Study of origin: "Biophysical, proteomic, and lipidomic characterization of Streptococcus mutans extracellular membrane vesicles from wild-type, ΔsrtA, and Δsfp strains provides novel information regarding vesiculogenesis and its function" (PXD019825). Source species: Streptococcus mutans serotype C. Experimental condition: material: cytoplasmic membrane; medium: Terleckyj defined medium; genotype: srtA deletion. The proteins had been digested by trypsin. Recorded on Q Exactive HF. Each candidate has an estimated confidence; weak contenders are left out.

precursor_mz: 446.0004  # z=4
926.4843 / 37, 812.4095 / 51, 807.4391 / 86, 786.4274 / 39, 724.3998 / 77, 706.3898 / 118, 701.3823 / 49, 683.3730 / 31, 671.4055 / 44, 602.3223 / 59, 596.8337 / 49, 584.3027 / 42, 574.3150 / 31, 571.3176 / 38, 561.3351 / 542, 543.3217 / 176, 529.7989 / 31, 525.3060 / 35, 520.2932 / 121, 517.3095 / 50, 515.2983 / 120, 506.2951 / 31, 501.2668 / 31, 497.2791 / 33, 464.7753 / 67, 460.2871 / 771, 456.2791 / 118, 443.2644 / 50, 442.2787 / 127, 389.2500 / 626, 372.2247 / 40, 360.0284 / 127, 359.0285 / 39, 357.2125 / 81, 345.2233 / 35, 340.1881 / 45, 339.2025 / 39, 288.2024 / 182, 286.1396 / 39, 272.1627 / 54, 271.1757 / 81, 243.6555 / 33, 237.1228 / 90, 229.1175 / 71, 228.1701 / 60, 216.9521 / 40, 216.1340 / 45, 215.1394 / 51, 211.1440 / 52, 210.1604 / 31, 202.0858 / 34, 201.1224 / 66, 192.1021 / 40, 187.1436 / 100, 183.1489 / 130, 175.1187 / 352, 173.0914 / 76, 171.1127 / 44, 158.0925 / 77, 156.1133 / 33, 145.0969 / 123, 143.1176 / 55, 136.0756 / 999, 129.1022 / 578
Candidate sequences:
1. KVEVSKDGLTYTATLR [99%]
Chemical formula: C78H133N21O26; Calculated mass: 1779.9731 Da; Matched intensity: 72%; Bond coverage: 12 of 15; Species: Streptococcus mutans
Matched peaks: 136.0756 (imm Y); 143.1176 (internal GL-CO); 145.0969 (internal TA-CO); 158.0925 (y1-NH3); 171.1127 (internal GL); 173.0914 (internal TA); 175.1187 (y1); 187.1436 (internal LT-CO); 201.1224 (internal VE-CO); 210.1604 (b2-H2O); 211.1440 (b2-NH3); 215.1394 (internal LT); 216.1340 (internal SK); 228.1701 (b2); 229.1175 (internal VE); 271.1757 (y2-NH3); 272.1627 (b5^2+); 286.1396 (internal DGL); 288.2024 (y2); 339.2025 (b3-H2O); 340.1881 (b3-NH3); 357.2125 (b3); 372.2247 (y3-NH3); 389.2500 (y3); 442.2787 (y4-H2O); 443.2644 (y4-NH3); 456.2791 (b4); 460.2871 (y4); 520.2932 (b10-H2O^2+); 525.3060 (b5-H2O); 561.3351 (y5); 671.4055 (b6); 706.3898 (y6-H2O); 724.3998 (y6); 786.4274 (b7); 807.4391 (y7-H2O)